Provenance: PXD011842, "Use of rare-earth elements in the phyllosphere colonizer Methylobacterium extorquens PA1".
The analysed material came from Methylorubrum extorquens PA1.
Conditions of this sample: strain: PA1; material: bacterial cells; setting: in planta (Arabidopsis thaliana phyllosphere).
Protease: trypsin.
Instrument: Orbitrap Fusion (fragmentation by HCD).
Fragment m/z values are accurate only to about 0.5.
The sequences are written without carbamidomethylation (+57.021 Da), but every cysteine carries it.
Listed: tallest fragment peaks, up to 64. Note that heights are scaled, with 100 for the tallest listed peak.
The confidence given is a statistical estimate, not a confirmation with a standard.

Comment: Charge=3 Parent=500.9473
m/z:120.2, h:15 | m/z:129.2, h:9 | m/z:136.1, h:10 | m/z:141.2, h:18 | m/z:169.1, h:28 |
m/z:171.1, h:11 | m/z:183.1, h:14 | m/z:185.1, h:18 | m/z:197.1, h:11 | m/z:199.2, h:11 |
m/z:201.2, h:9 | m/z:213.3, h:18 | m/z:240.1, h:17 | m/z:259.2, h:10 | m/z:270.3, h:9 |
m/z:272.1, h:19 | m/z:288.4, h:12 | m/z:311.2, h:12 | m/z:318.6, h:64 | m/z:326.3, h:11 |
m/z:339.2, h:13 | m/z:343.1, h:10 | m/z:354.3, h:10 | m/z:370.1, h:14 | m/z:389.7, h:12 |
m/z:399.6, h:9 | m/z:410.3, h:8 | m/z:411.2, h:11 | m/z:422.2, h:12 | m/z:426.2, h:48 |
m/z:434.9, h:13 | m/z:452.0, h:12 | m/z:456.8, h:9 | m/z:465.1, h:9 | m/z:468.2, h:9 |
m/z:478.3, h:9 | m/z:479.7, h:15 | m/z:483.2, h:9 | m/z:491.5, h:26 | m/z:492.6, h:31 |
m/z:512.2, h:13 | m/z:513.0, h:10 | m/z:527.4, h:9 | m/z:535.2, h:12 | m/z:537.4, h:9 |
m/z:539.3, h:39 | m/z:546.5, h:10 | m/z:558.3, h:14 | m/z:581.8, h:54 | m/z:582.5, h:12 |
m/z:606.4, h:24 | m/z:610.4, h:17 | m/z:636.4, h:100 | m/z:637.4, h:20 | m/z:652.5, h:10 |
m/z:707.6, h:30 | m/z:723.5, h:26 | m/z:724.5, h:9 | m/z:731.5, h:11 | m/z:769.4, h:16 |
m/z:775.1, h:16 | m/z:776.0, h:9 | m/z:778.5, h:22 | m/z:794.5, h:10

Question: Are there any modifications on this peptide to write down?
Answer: No reportable modification.

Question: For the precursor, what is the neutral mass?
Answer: Take the m/z, subtract 1.00728, multiply what remains by 3, and you get 1499.820 Da.

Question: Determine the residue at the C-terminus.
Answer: Arginine (R).

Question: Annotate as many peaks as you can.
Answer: y4+ (426.2) | y6+ +PL (636.4) | y6++ (318.6) | y8+ +AA (778.5) | y8++ (389.7) | y11++ +EAL (546.5) | y12++ +A (581.8) | b2+ +AP (169.1) | b3+ +A (240.1) | b4+ +V (339.2) | b5+ +A (410.3) | b7+ +EA (610.4) | b8+ +L (723.5) | b9+ +A (794.5) | a2+ (141.2) | y5++ or b6++ (270.3) | y5+ or b6+ (539.3) | y6+ isotope (637.4) | b8+ isotope (724.5)

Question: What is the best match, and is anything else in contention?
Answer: APAVAEALAAPLGHGR
Probability: 0.99
Alternatives: none found